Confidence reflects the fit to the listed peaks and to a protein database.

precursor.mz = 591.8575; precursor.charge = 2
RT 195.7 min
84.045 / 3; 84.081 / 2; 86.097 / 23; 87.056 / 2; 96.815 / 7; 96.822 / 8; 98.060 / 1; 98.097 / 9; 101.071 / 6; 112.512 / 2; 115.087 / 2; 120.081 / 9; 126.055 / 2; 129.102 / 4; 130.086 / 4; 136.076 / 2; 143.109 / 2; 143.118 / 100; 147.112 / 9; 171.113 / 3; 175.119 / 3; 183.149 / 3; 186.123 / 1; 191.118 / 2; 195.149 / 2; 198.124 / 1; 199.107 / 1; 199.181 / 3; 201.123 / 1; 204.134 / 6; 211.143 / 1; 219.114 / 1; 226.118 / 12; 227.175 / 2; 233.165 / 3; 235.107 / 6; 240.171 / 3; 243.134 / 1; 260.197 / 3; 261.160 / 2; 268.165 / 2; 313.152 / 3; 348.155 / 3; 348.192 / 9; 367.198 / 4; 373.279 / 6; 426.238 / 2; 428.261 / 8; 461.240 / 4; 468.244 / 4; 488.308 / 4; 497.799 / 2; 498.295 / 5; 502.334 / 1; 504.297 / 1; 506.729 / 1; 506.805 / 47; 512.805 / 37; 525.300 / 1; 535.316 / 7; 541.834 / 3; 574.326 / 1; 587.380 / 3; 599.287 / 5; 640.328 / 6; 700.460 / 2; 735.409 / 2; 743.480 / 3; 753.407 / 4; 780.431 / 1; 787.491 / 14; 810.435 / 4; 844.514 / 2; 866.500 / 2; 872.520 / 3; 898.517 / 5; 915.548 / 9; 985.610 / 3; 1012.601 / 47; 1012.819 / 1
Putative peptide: [Carbamidomethyl]-IPQSLVDLLK (good)
Mods: carbamidomethylation on the N-terminus; Molecular formula: C54H95N13O16; Error: -1.3 ppm; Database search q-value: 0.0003; Observed mass: 1181.700 Da; Order not fixed by the main ion series: none
Fragment matches: 84.05 is immonium Q-NH3; 84.08 is immonium K-NH3; 86.10 is immonium L/I; 101.07 is immonium Q; 129.10 is y1-H2O; 130.09 is y1-NH3; 143.12 is a1; 147.11 is y1; 171.11 is b1; 198.12 is int. PQ-CO; 199.18 is int. LL-CO; 201.12 is int. SL; 226.12 is int. PQ; 227.18 is int. LL; 240.17 is a2; 260.20 is y2; 268.17 is b2; 313.15 is int. PQS; 373.28 is y3; 488.31 is y4; 497.80 is y9-H2O++; 498.30 is y9-NH3++; 506.81 is y9++; 525.30 is int. PQSLV; 587.38 is y5; 640.33 is int. PQSLVD; 700.46 is y6; 787.49 is y7; 810.44 is b7; 898.52 is y8-NH3; 915.55 is y8; 1012.60 is y9

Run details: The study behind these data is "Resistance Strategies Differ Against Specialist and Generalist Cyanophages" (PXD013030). Recorded for this sample: organism: Synechococcus; treatment: uninfected. The proteins had been digested by trypsin. Fragmentation by HCD; spectra measured on Q Exactive.